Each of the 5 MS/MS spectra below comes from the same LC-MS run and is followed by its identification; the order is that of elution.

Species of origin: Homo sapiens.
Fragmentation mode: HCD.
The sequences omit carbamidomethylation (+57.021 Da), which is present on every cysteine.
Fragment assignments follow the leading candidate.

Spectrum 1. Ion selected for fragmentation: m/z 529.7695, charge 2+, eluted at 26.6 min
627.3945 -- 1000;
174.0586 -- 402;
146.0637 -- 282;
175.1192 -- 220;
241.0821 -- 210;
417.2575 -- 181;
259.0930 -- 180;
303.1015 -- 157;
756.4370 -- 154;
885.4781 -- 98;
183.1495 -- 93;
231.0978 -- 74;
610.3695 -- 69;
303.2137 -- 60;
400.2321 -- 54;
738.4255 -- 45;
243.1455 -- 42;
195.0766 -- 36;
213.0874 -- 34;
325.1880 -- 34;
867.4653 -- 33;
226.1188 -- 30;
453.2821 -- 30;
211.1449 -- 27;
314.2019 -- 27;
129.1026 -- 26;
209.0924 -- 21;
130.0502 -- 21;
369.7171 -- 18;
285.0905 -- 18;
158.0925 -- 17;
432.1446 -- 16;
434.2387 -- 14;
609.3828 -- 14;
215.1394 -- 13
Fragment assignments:
- 146.0637: a1
- 158.0925: y1-17
- 174.0586: b1
- 175.1192: y1
- 183.1495: int. PI-28
- 211.1449: int. PI
- 231.0978: int. EE-28
- 241.0821: int. EE-18
- 243.1455: int. NK
- 259.0930: int. EE
- 285.0905: b2-18
- 303.1015: b2
- 303.2137: y2
- 314.2019: y5^2+
- 325.1880: int. PIN
- 369.7171: y6-18^2+
- 400.2321: y3-17
- 417.2575: y3
- 432.1446: b3
- 434.2387: y7-18^2+
- 453.2821: int. PINK
- 610.3695: y5-17
- 627.3945: y5
- 738.4255: y6-18
- 756.4370: y6
- 867.4653: y7-18
- 885.4781: y7
Sequences that fit:
1. [Acetyl]-MEEPINKR (0.99)

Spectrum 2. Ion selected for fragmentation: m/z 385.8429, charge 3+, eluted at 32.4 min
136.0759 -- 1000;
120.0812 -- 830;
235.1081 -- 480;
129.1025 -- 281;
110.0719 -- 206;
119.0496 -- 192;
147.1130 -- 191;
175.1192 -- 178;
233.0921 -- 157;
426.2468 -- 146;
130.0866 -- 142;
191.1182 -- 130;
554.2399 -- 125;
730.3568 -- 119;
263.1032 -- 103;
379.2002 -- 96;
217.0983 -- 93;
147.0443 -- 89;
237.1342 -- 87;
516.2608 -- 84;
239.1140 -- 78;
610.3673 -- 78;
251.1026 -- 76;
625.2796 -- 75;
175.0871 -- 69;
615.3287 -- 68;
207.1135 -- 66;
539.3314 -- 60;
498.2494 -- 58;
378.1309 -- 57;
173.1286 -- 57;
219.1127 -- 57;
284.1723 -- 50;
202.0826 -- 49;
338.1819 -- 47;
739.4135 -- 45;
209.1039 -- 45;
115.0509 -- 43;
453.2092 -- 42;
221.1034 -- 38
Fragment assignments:
- 110.0719: Imm-H
- 120.0812: Imm-F
- 129.1025: y1-18
- 130.0866: y1-17
- 136.0759: Imm-Y
- 147.1130: y1
- 221.1034: int. HT-18
- 235.1081: int. DF-28
- 237.1342: int. VH
- 239.1140: int. HT
- 251.1026: a2
- 263.1032: int. DF
- 338.1819: int. VHT
- 378.1309: int. DFD
- 379.2002: y3
- 453.2092: int. DVHT
- 498.2494: y4-18
- 516.2608: y4
- 615.3287: y5
- 730.3568: y6
Sequences that fit:
1. YDFDVHTMK (0.99)

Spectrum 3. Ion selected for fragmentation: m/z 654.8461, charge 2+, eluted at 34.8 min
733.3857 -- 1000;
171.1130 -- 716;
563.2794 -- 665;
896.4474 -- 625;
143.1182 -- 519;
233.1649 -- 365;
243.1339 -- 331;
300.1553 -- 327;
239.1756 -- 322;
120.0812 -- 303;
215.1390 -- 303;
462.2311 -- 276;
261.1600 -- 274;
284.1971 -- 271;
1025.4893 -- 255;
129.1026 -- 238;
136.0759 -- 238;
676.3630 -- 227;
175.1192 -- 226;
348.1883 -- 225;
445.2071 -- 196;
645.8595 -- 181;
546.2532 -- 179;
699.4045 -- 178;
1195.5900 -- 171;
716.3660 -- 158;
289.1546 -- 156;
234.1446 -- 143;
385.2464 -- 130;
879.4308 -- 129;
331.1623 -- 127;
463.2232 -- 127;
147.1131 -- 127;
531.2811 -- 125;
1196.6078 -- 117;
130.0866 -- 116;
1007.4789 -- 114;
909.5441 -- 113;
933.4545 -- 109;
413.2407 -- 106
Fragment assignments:
- 129.1026: y1-18
- 130.0866: y1-17
- 136.0759: Imm-Y
- 143.1182: a2
- 147.1131: y1
- 171.1130: b2
- 215.1390: int. LT
- 234.1446: y2
- 243.1339: int. LE
- 284.1971: b3
- 300.1553: int. GLE
- 331.1623: y3-17
- 348.1883: y3
- 385.2464: a4
- 413.2407: b4
- 445.2071: y4-17
- 462.2311: y4
- 546.2532: y5-17
- 563.2794: y5
- 676.3630: y6
- 733.3857: y7
- 896.4474: y8
- 1007.4789: y9-18
- 1025.4893: y9
- 1195.5900: y11
Sequences that fit:
1. IGLEYGLTNNSK (0.99)

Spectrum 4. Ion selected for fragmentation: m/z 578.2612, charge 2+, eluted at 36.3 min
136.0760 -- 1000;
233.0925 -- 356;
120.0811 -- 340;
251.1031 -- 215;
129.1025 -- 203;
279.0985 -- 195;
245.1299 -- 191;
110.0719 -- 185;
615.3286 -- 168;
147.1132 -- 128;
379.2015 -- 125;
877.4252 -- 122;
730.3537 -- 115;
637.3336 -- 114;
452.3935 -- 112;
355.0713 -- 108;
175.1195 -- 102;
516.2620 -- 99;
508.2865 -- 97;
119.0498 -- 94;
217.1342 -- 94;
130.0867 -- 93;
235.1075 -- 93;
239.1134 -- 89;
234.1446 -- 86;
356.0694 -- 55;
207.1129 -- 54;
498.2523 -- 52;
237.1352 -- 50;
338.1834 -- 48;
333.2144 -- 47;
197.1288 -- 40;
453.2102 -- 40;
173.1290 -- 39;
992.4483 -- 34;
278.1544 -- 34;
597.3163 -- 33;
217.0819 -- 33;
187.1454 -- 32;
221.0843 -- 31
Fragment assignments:
- 110.0719: Imm-H
- 120.0811: Imm-F
- 129.1025: y1-18
- 130.0867: y1-17
- 136.0760: Imm-Y
- 147.1132: y1
- 237.1352: int. VH
- 239.1134: int. HT
- 251.1031: a2
- 278.1544: y2
- 279.0985: b2
- 338.1834: int. VHT
- 379.2015: y3
- 453.2102: int. DVHT
- 498.2523: y4-18
- 516.2620: y4
- 597.3163: y5-18
- 615.3286: y5
- 730.3537: y6
- 877.4252: y7
- 992.4483: y8
Sequences that fit:
1. YDFDVHTMK (0.99)

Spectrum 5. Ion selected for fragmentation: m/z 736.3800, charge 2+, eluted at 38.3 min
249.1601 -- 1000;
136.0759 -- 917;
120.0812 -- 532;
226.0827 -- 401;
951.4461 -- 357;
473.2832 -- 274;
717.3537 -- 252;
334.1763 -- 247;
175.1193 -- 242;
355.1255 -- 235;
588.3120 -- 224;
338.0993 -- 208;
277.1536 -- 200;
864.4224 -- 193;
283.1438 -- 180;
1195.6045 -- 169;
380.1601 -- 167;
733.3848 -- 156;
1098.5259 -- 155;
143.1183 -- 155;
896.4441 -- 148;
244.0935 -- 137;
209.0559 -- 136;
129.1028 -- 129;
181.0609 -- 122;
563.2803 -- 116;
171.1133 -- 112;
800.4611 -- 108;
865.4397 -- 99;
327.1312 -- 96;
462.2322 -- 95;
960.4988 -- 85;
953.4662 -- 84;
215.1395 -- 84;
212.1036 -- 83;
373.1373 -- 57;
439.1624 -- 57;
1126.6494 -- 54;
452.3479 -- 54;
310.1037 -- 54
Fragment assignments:
- 129.1028: y1-18
- 136.0759: Imm-Y
- 249.1601: a2
- 277.1536: b2
- 334.1763: b3
- 462.2322: y4
- 563.2803: y5
- 733.3848: y7
- 896.4441: y8
- 1195.6045: y11
Sequences that fit:
1. YIGLEYGLTNNSK (0.90)